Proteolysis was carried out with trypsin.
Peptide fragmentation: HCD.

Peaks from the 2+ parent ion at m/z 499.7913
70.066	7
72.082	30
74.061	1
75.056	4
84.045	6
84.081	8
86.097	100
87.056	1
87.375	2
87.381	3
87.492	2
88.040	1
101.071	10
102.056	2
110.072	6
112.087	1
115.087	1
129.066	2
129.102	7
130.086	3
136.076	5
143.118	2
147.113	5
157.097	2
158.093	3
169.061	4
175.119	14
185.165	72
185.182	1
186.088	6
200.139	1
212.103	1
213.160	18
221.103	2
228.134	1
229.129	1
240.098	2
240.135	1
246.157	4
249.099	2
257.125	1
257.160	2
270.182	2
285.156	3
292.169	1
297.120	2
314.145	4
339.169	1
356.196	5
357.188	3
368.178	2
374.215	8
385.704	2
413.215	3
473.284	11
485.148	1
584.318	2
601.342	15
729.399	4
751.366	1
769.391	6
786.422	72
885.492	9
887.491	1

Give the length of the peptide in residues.
A total of 9 residues.

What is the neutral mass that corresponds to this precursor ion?
In daltons, 997.568, from (m/z − 1.00728) × 2.

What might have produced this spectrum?
IVGQQVQAR
Match confidence: 0.99

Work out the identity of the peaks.
72.082  Imm-V
84.045  Imm-Q-NH3
86.097  Imm-L/I
101.071  Imm-Q
112.087  Imm-R-NH3
129.102  internal VG-CO
157.097  internal VG
158.093  y1-NH3
175.119  y1
185.165  a2
186.088  internal GQ
200.139  internal QV-CO
213.160  b2
228.134  internal QV
229.129  y2-NH3
246.157  y2
257.125  internal QQ
270.182  b3
285.156  internal VGQ
314.145  internal GQQ
356.196  internal QQV
357.188  y3-NH3
374.215  y3
413.215  internal VGQQ
473.284  y4
584.318  y5-NH3
601.342  y5
729.399  y6
769.391  y7-NH3
786.422  y7
885.492  y8

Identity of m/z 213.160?
m/z: 213.160 | Ion: b2 | Description: the first 2 residues (IV), charge 1+

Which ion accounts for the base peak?
m/z 86.097 is due to Imm-L/I, that is, the immonium ion of leucine or isoleucine.

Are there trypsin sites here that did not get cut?
None were missed.

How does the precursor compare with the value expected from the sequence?
The expected m/z is 499.7907, making the error +1.2 ppm.